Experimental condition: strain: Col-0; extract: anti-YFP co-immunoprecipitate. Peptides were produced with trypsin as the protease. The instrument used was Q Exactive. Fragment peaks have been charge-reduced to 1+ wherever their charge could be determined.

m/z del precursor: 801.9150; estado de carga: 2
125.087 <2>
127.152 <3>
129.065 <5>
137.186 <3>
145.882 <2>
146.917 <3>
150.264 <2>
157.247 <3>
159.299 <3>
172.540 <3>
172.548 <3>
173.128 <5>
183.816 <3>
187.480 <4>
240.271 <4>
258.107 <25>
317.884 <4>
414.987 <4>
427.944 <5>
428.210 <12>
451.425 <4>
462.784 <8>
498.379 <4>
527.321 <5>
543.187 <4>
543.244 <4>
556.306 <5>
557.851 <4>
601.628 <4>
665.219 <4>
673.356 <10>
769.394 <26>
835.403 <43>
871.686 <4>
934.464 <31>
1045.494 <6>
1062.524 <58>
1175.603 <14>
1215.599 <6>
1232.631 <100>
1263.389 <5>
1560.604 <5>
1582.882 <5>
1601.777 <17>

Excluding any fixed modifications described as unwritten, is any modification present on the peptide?
No.

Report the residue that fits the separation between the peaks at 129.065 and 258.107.
Gap: 129.042 | Match: glutamate (E) | Residue mass: 129.043

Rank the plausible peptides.
GAEIGIQVTEESELK
Estimated confidence: 99%

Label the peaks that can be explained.
y11 (1232.631); y9 (1062.524); y7 (835.403); y8 (934.464); b3 (258.107); y10 (1175.603); b5 (428.210); y12++ (673.356); y11-NH3 (1215.599); y9-NH3 (1045.494); b2 (129.065)